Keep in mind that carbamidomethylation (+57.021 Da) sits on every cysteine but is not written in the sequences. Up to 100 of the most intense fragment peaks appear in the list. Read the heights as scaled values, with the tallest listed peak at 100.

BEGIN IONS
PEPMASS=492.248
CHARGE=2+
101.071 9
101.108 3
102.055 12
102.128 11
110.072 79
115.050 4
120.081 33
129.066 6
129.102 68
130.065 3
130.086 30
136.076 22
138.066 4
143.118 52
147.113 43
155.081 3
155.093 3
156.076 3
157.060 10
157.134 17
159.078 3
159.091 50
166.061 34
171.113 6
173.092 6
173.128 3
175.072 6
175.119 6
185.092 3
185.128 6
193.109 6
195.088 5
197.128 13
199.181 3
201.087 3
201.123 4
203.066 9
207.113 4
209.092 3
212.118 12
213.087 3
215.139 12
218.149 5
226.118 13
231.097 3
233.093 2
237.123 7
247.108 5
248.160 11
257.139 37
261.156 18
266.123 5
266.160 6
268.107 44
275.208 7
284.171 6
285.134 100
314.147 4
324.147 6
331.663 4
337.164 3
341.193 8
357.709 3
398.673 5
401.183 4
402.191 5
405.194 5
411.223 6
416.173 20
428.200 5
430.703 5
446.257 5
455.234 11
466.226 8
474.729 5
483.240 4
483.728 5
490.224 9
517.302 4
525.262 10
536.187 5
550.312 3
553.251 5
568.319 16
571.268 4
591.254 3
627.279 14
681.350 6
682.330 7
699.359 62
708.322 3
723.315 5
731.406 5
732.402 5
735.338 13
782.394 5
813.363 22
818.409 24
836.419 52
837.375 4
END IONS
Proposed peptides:
#1 FHMINGHK: 99%
Elemental formula: C44H66N14O10S; Intensity explained: 46%; Precursor neutral mass: 982.481 Da
Peaks accounted for: y1 147.11, y2 284.17, y3 341.19, y4 455.23, y5 568.32, y6 699.36, y7 836.42, b2 285.13, b3 416.17, b7 837.38, y1-H2O 129.10, y1-NH3 130.09, y2-H2O 266.16, y6-NH3 682.33, a2 257.14, parent-H2O^2 483.24, parent-NH3^2 483.73, GH internal 195.09, imm K 101.11, imm H 110.07, imm F 120.08

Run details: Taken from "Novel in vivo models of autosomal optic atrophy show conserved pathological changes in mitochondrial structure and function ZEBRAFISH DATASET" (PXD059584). Taxon: Danio rerio. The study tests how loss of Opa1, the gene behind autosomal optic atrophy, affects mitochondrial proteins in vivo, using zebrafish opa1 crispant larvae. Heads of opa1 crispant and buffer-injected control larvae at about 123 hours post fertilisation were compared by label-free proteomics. The sample: material: larval heads. Digestion of the proteins employed trypsin. Measurements were performed with Q Exactive as the instrument. Multiply charged fragments may be listed at their singly charged m/z, since the data were charge-deconvoluted.